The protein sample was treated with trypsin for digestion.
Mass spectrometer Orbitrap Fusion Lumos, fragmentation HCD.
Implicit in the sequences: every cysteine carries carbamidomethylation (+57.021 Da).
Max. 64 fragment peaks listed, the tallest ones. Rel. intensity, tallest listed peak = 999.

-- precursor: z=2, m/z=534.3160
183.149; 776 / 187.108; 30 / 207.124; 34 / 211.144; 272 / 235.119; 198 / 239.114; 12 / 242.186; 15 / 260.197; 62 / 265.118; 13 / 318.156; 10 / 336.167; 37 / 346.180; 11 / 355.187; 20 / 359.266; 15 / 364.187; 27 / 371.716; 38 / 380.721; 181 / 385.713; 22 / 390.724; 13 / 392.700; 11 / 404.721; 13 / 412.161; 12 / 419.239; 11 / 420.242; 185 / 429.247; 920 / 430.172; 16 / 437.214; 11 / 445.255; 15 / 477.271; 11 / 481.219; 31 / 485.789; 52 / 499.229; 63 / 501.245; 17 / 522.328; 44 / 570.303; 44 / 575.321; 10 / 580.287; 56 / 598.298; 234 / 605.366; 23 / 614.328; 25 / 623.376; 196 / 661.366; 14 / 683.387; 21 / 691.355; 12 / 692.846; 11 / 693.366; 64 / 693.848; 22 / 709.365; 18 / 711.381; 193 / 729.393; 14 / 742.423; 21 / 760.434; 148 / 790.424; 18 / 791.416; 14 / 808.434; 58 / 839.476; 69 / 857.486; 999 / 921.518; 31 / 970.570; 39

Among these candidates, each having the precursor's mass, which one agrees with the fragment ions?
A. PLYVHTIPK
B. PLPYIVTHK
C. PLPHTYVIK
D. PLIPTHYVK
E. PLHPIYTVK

Which one? C, PLPHTYVIK. Ion types: b and y; matched: 7 for A, 8 for B, 17 for C, 7 for D and 8 for E.

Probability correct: 0.99
Peak assignments:
183.15: a2
207.12: internal PH-28
211.14: b2
235.12: internal PH
239.11: internal HT
242.19: y2-18
260.20: y2
265.12: internal TY
318.16: internal PHT-18
336.17: internal PHT
346.18: b6-18^2
355.19: b6^2
359.27: y3
364.19: internal TYV
371.72: y6-18^2
380.72: y6^2
404.72: b7^2
420.24: y7-18^2
429.25: y7^2
445.26: b4
477.27: y8-17^2
485.79: y8^2
499.23: internal PHTY
501.25: internal HTYV
522.33: y4
598.30: internal PHTYV
605.37: y5-18
623.38: y5
691.36: b6-18
709.37: b6
711.38: internal PHTYVI
742.42: y6-18
760.43: y6
790.42: b7-18
808.43: b7
839.48: y7-18
857.49: y7
921.52: b8
970.57: y8